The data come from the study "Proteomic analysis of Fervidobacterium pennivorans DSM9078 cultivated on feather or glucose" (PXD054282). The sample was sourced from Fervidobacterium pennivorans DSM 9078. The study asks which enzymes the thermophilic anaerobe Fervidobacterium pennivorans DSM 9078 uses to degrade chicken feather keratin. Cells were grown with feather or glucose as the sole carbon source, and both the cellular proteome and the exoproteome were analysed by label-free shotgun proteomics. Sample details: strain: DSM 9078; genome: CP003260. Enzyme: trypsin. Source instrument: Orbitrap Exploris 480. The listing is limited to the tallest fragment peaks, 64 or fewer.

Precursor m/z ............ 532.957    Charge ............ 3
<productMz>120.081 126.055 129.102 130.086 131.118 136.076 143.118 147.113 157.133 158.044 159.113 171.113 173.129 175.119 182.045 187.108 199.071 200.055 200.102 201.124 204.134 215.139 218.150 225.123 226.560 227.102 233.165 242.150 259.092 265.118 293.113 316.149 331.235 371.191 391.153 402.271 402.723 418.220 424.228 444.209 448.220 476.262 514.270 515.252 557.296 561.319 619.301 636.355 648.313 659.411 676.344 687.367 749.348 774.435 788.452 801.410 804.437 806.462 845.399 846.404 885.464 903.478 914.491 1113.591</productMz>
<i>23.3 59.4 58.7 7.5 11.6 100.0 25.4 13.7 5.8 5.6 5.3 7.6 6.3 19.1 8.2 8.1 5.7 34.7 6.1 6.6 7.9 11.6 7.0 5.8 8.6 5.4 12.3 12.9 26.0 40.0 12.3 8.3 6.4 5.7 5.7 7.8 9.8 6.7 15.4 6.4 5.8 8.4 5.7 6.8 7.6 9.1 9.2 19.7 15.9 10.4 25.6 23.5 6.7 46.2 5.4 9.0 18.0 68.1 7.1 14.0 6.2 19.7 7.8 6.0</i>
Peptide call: IQEIAQLNPEKEGK
Confidence in the match: 0.90
Formula: C69H117N19O24; Monoisotopic mass: 1595.8519 Da; From protein: ABC-type multidrug transport system, ATPase and permease component (Ferpe_1073, H9UCD6); Protein positions: 308-321; Organism: Fervidobacterium pennivorans; Measured neutral mass: 1595.849 Da; Residues whose order the peaks leave open: I1-Q2, A5-Q6, P9-E12
Fragment matches:
147.113  y1+
204.134  y2+
687.367  y6+
801.410  y7+
914.491  y8+
1113.591  y10+
557.296  y10++
242.150  b2+
371.191  b3+
129.102  y1-H2O+
130.086  y1-NH3+
187.108  y2-NH3+
316.149  y3-NH3+
225.123  b2-NH3+